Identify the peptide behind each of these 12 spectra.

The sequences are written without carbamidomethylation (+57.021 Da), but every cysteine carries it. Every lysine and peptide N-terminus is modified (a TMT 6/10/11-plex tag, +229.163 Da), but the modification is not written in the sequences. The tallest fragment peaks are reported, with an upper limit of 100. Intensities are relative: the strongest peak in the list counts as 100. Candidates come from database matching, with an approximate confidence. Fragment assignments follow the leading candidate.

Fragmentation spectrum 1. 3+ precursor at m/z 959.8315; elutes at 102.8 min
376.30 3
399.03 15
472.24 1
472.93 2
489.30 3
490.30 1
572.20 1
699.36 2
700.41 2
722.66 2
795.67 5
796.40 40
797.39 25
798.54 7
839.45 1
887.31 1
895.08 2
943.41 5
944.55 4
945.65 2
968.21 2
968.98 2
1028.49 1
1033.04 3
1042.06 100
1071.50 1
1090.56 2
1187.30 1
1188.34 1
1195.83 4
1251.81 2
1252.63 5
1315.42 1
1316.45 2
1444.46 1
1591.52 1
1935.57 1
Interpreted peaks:
ion	m/z
y1 +K	376.30
y2 +L	489.30
y4 +PL	699.36
y5 +P	796.40
y5++	399.03
y6 +F	943.41
b3 +DQV	572.20
b6 +GEE	887.31
b10++	722.66
b11++ +F	795.67
y2 isotope	490.30
y5 isotope	797.39
Best hit: DQVGEENWQQFSEQFPPLLK
Confidence: 99%
Molecular formula: C126[13C]8H199N29[15N]2O39
Matched intensity: 41%
Cleavages seen: 9 of 19
Organism: Mus musculus
Observed mass: 2876.473 Da

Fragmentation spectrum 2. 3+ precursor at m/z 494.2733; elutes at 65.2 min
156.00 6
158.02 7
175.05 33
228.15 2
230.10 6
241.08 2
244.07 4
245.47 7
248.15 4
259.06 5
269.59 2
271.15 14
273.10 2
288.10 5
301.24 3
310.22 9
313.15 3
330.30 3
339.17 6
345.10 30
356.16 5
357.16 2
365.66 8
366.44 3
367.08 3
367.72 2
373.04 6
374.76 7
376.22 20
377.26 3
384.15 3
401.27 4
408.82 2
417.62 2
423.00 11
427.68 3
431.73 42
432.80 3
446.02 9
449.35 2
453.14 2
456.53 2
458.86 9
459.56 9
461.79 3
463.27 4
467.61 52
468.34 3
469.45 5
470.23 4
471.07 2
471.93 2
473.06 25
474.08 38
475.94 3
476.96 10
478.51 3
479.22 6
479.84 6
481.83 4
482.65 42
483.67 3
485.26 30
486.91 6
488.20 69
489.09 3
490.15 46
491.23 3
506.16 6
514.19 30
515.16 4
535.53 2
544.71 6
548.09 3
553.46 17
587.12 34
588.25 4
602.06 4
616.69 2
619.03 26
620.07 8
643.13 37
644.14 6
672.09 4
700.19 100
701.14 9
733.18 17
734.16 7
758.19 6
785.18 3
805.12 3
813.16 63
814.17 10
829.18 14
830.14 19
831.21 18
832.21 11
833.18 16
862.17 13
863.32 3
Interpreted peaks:
ion	m/z
y1 +K	376.22
y2 +N	490.15
b2 +EF	506.16
b4 +LN	733.18
y2-NH3	473.06
y4-H2O++	365.66
y3++ or b3++	310.22
y5++ or b5++	431.73
y3 or b3	619.03
y5 or b5	862.17
y1 isotope	377.26
y2 isotope	491.23
b4 isotope	734.16
Best hit: EFLNEENK
Confidence: 99%
Molecular formula: C60[13C]8H107N13[15N]2O21
Matched intensity: 19%
Cleavages seen: 4 of 7
Organism: Mus musculus
Observed mass: 1479.798 Da

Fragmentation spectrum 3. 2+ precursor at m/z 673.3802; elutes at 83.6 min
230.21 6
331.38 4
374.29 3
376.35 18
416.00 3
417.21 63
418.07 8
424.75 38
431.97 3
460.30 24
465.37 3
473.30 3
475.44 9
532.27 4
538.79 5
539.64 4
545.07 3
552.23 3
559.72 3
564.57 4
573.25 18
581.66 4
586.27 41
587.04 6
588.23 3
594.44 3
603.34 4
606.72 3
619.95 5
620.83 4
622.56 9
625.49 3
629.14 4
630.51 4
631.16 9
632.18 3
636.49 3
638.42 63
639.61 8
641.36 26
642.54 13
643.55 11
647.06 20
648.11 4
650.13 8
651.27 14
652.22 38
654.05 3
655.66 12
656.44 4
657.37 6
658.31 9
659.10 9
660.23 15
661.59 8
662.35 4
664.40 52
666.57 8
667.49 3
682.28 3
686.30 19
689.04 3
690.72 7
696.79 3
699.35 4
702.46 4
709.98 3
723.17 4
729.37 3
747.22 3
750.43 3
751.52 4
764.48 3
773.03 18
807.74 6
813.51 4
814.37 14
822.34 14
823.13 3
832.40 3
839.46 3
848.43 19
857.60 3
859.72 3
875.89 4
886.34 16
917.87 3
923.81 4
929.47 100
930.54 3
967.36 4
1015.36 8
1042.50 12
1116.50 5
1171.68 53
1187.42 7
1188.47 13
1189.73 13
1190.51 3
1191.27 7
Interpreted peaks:
ion	m/z
y3 +IER	417.21
y4 +D	532.27
y5 +Q	660.23
y7 +LI	886.34
y8 +E	1015.36
b2 +TE	460.30
b3 +L	573.25
b4 +I	686.30
b5 +Q	814.37
b6 +D	929.47
b7 +I	1042.50
b8 +E	1171.68
a4	658.31
precursor-H2O++	664.40
y3 isotope	418.07
b6 isotope	930.54
Best hit: TELIQDIER
Confidence: 99%
Molecular formula: C55[13C]4H101N14[15N]O20
Matched intensity: 38%
Cleavages seen: 8 of 8
Organism: Mus musculus
Observed mass: 1344.746 Da

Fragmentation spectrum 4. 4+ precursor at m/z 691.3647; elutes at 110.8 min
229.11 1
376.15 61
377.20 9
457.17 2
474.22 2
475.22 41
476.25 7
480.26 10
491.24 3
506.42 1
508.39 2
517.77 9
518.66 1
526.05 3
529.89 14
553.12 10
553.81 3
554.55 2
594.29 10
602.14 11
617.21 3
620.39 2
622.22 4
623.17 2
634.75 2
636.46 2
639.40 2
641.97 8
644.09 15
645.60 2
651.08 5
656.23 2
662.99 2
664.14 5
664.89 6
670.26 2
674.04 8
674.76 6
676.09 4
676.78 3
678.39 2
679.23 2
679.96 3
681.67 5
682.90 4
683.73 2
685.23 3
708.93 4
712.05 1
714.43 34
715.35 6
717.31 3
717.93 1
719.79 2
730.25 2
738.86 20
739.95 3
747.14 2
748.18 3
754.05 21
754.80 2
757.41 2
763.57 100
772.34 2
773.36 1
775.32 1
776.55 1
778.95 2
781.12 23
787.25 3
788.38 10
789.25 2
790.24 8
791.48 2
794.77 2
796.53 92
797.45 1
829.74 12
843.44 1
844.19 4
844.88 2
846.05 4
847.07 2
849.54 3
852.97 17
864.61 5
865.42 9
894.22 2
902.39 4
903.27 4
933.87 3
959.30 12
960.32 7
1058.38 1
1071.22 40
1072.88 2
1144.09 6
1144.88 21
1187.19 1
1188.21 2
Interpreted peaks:
ion	m/z
y1 +K	376.15
y2 +V	475.22
y3 +F	622.22
y6++ +HCD	517.77
y7++ +A	553.12
y9++ +NQ	674.04
y10++ +E	738.86
y11++ +V	788.38
y12++ +E	852.97
y13++ +V	902.39
y13+++	602.14
b6++	480.26
b7++ +V	529.89
b8++ +E	594.29
b9++ +V	644.09
b12++ +ENQ	829.74
b13++ +A	865.42
b16++ +HCD	1071.22
b17++ +F	1144.88
b6 or y14++	959.30
y1 isotope	377.20
y2 isotope	476.25
Best hit: LYPWGIVEVENQAHCDFVK
Confidence: 99%
Molecular formula: C122[13C]8H194N28[15N]2O34S
Matched intensity: 43%
Cleavages seen: 10 of 18
Observed mass: 2761.430 Da

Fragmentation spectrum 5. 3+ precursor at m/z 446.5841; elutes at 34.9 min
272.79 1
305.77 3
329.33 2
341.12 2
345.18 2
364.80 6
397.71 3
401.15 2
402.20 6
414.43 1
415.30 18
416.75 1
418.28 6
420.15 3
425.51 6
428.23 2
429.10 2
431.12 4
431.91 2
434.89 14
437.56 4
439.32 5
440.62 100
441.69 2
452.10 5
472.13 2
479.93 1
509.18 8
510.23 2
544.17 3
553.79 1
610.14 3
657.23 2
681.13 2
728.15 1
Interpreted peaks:
ion	m/z
y4	452.10
y5 +G	509.18
y6 +T	610.14
y6++	305.77
y8++ +IA	397.71
b3 +NTV	544.17
b5++ +IA	364.80
b6++ +T	415.30
b8++ +GG	472.13
b7-H2O++	434.89
precursor-H2O+++	440.62
y5 isotope	510.23
Best hit: NTVIATGGYGR
Confidence: 99%
Molecular formula: C55[13C]4H97N16[15N]O18
Matched intensity: 73%
Cleavages seen: 5 of 10
Organism: Mus musculus
Observed mass: 1336.730 Da

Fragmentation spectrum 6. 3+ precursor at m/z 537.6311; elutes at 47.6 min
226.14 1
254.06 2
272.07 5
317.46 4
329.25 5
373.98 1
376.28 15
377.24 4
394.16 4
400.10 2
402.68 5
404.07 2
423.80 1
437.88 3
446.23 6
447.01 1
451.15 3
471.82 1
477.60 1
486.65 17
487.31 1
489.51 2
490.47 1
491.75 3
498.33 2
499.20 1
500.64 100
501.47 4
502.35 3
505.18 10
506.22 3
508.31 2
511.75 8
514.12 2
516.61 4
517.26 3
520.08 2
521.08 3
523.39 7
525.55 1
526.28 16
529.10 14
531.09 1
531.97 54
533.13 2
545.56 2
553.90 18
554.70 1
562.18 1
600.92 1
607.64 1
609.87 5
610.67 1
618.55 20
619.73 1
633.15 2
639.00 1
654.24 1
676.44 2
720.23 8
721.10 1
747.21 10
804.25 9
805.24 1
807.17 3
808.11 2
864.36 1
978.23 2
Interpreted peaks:
ion	m/z
y1 +K	376.28
y2 +E	505.18
y3 +Q	633.15
y4 +N	747.21
y5 +G	804.25
y5++	402.68
y6++ +S	446.23
b4	720.23
b5 +S	807.17
b8++ +GNQ	553.90
b9++ +E	618.55
y1 isotope	377.24
y2 isotope	506.22
b4 isotope	721.10
y5 isotope	805.24
Best hit: YDVLSGNQEK
Confidence: 99%
Molecular formula: C65[13C]8H117N15[15N]2O23
Matched intensity: 27%
Cleavages seen: 6 of 9
Organism: Mus musculus
Observed mass: 1609.871 Da

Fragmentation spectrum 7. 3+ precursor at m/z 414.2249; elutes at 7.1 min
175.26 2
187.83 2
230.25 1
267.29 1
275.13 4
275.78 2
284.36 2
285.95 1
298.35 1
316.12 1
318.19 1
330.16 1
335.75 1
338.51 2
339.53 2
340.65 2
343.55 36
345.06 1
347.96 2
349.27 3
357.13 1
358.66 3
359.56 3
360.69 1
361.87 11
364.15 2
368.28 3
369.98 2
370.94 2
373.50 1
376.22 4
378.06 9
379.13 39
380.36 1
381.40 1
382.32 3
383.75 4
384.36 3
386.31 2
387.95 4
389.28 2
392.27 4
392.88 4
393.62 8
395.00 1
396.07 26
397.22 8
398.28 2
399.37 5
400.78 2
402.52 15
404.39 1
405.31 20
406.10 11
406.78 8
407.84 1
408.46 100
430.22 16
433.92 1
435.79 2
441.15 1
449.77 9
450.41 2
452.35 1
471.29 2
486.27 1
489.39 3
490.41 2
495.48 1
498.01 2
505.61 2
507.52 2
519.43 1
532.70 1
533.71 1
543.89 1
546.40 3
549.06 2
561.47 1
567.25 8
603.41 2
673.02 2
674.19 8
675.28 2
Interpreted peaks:
ion	m/z
y3 +PAR	343.55
y4 +S	430.22
y5 +H	567.25
b4	546.40
b5 +Q	674.19
b7++ +HS	449.77
b3-H2O	471.29
precursor-H2O+++	408.46
b5 isotope	675.28
Best hit: SATGQHSPAR
Confidence: 98%
Molecular formula: C48[13C]4H86N17[15N]O17
Matched intensity: 39%
Cleavages seen: 4 of 9
Organism: Mus musculus
Observed mass: 1239.653 Da

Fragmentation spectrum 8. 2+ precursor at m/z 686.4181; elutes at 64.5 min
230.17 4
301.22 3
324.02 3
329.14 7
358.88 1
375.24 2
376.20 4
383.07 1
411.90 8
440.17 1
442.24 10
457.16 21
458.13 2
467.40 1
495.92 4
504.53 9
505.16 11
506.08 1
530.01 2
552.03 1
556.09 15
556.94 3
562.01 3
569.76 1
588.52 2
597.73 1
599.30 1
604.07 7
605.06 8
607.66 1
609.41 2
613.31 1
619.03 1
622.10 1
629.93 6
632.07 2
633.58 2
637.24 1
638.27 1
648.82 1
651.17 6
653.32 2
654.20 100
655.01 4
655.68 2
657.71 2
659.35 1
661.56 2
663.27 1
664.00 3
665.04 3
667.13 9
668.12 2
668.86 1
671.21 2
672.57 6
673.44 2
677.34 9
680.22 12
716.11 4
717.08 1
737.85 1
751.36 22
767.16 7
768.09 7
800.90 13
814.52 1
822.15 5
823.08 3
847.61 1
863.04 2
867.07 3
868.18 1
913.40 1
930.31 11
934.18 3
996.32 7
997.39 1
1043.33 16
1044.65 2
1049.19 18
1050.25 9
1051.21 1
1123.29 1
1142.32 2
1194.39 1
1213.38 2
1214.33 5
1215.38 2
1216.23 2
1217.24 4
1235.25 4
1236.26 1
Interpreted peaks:
ion	m/z
y1 +K	376.20
y2 +E	505.16
y3 +V	604.07
y4 +Y	767.16
y5 +Y	930.31
y6 +L	1043.33
b1 +V	329.14
b2 +L	442.24
b3 +Y	605.06
b6 +YVE	996.32
precursor-H2O++	677.34
y2 isotope	506.08
b6 isotope	997.39
Best hit: VLYYVEK
Confidence: 99%
Molecular formula: C61[13C]8H108N10[15N]2O16
Matched intensity: 20%
Cleavages seen: 6 of 6
Organism: Mus musculus
Observed mass: 1370.822 Da

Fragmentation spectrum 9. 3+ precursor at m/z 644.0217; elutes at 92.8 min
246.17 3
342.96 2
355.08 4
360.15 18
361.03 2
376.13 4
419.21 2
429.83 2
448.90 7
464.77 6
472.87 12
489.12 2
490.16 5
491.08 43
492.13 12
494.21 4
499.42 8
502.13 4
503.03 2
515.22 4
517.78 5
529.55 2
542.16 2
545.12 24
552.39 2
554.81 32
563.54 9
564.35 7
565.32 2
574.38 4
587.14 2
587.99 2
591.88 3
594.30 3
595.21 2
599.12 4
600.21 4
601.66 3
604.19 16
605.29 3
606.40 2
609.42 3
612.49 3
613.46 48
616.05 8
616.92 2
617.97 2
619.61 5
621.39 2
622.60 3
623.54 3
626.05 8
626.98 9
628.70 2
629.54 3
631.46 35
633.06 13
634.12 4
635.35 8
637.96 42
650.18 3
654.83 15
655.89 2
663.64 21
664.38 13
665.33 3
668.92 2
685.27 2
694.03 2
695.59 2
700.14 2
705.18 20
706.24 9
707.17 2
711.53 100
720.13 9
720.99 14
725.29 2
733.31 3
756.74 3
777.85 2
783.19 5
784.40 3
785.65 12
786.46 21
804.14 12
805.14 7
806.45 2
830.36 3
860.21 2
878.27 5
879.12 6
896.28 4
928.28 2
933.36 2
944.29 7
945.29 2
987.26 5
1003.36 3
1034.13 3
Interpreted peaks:
ion	m/z
y3 +NAR	360.15
y4 +M	491.08
y5 +L	604.19
y6 +T	705.18
y7 +V	804.14
y8 +E	933.36
y14++	786.46
b5	783.19
b6 +L	896.28
b8++ +TE	563.54
b9++ +V	613.46
b11++ +TL	720.13
b8-H2O++	554.81
b10-H2O++	654.83
b11-H2O++	711.53
precursor-H2O+++	637.96
y3 isotope	361.03
y4 isotope	492.13
y5 isotope	605.29
y6 isotope	706.24
y7 isotope	805.14
Best hit: ELDPVLTEVTLMNAR
Confidence: 99%
Molecular formula: C81[13C]4H145N20[15N]O27S
Matched intensity: 53%
Cleavages seen: 9 of 14
Organism: Mus musculus
Observed mass: 1929.043 Da

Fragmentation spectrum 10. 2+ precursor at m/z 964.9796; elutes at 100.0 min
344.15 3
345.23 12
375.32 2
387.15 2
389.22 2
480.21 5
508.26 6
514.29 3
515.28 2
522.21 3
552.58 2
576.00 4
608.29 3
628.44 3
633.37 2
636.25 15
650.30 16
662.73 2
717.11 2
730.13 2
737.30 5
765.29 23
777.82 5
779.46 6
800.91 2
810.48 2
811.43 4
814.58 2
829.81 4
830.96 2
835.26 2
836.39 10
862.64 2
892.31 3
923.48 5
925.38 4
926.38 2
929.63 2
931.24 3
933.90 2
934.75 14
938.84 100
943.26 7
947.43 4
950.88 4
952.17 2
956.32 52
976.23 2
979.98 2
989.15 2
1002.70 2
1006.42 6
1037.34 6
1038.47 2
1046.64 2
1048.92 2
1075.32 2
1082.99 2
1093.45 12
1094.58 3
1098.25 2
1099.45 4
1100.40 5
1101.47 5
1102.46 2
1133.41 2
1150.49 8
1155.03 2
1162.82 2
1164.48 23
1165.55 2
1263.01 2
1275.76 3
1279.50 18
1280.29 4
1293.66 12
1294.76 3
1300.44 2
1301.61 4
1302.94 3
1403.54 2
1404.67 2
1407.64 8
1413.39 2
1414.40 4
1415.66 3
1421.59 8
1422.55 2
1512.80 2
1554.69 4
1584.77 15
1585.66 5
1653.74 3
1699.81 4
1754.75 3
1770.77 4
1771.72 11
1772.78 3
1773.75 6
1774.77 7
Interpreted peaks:
ion	m/z
y4	522.21
y5 +Q	650.30
y6 +E	779.46
y7 +L	892.31
y8 +N	1006.42
y9 +S	1093.45
y10 +A	1164.48
y11 +E	1293.66
y12 +Q	1421.59
y13 +Y	1584.77
b1 +D	345.23
b2 +Y	508.26
b3 +Q	636.25
b4 +E	765.29
b5 +A	836.39
b6 +S	923.48
b7 +N	1037.34
b8 +L	1150.49
b9 +E	1279.50
b10 +Q	1407.64
b11 +F	1554.69
b12 +V	1653.74
b13 +T	1754.75
y5-NH3	633.37
y12-NH3	1404.67
a2	480.21
a3	608.29
a4	737.30
precursor-H2O++	956.32
b7 isotope	1038.47
y9 isotope	1094.58
y10 isotope	1165.55
y11 isotope	1294.76
y12 isotope	1422.55
y13 isotope	1585.66
Best hit: DYQEASNLEQFVTR
Confidence: 99%
Molecular formula: C81[13C]4H130N21[15N]O29
Matched intensity: 51%
Cleavages seen: 13 of 13
Organism: Mus musculus
Observed mass: 1927.945 Da

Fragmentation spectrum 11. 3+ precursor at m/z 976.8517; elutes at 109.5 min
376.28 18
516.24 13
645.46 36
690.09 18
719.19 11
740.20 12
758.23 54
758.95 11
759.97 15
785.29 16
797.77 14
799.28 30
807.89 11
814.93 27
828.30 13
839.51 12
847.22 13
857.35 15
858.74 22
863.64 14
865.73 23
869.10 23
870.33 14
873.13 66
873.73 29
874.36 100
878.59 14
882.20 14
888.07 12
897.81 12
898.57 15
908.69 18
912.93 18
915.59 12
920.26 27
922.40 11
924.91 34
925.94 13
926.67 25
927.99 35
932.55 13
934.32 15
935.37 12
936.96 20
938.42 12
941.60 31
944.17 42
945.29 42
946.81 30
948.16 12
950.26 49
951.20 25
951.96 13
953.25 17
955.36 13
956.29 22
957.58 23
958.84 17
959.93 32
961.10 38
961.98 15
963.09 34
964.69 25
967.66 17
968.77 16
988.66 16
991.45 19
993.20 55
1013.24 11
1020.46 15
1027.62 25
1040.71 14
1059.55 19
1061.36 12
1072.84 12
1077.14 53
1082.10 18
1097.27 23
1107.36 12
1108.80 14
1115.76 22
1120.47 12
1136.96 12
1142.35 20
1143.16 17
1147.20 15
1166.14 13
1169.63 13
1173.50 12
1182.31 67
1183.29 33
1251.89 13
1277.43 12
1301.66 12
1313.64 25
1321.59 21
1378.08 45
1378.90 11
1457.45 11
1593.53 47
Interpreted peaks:
ion	m/z
y4	516.24
y5 +E	645.46
y7 +VI	857.35
y8 +S	944.17
y15++	874.36
b7	873.13
b10 +VPL	1182.31
b14++	814.93
b17++ +QDL	993.20
b20++ +SVI	1142.35
b24++	1378.08
b6-H2O or y6-H2O	740.20
y6 or b6	758.23
b19-H2O++ or y19-H2O++	1077.14
y24++ or b23++	1321.59
b10 isotope	1183.29
Best hit: GPLSSSDVPLPDYAQDLSVIEEVIR
Confidence: 90%
Molecular formula: C127[13C]4H211N30[15N]O44
Matched intensity: 30%
Cleavages seen: 8 of 24
Organism: Mus musculus
Observed mass: 2927.533 Da

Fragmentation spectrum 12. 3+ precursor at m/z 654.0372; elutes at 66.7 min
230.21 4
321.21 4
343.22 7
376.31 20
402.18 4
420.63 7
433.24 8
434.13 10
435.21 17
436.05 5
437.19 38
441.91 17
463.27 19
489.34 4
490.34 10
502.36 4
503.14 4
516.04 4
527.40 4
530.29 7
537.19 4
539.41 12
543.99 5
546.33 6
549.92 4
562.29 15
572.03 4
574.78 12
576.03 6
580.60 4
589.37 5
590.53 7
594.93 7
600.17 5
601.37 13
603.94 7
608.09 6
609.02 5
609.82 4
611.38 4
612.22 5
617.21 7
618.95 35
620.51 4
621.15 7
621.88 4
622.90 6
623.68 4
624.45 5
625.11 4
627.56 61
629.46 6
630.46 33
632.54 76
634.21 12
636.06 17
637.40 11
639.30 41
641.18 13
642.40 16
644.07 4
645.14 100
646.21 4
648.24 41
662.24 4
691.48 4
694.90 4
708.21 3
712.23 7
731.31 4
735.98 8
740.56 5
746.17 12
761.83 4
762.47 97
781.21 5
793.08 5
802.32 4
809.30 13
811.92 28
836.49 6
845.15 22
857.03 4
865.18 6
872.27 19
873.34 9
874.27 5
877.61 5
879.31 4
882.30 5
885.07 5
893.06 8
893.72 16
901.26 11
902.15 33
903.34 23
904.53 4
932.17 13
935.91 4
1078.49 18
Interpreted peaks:
ion	m/z
y3 +VYR	437.19
y6 +QTD	781.21
y13++	809.30
b1 +L	343.22
b3 +FH	627.56
b11++	762.47
b12++ +V	811.92
b13++ +Y	893.72
y7++ or b5++	441.91
b2 or b6++	490.34
y9 or b7	1078.49
precursor-H2O+++	648.24
Best hit: LFHVRPVTQTDVYR
Confidence: 99%
Molecular formula: C87[13C]4H143N24[15N]O23
Matched intensity: 28%
Cleavages seen: 6 of 13
Organism: Mus musculus
Observed mass: 1959.090 Da

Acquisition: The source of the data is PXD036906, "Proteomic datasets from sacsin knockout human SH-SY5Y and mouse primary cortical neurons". Organism: Mus musculus. enzyme=trypsin. Tandem mass spectra were obtained by CID. The fragment scans are low resolution (about ±0.5 m/z).